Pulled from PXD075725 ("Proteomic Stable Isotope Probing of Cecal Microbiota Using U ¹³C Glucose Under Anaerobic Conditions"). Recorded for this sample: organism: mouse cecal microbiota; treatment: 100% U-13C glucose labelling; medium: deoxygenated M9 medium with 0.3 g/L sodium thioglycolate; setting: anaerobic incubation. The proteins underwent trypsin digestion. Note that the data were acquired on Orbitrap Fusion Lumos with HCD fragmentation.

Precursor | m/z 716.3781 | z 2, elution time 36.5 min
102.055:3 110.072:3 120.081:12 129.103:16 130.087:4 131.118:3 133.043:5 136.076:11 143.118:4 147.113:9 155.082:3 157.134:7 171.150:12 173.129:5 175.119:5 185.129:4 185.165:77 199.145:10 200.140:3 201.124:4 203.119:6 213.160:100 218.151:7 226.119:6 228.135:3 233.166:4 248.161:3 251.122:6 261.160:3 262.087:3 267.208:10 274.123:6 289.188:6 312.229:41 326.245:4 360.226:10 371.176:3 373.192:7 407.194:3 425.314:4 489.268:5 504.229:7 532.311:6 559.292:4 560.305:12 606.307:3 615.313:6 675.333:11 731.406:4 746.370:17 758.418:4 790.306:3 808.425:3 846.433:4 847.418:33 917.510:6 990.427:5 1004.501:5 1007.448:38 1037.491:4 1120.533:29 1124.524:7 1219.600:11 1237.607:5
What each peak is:
ion	m/z
y1	147.11
y2	218.15
y3	289.19
y4	360.23
y5	489.27
y6	560.31
y7	675.33
y8	746.37
y9	847.42
y10	1007.45
y10 2+	504.23
y11	1120.53
y12	1219.60
b2	213.16
b3	312.23
b4	425.31
y1-H2O	129.10
y1-NH3	130.09
y2-H2O	200.14
y2-NH3	201.12
y10-NH3	990.43
a2	185.17
int C[Carbamidomethyl]T	262.09
int LC[Carbamidomethyl]	274.12
int LVL	326.25
int VLC[Carbamidomethyl]	373.19
imm. E	102.06
imm. C(cam)	133.04
Best hit: VLVLC[Carbamidomethyl]TADAEAAAK 0.99
Theoretical neutral mass: 1430.7439 Da; Error: -1.6 ppm; Share of listed intensity explained: 72%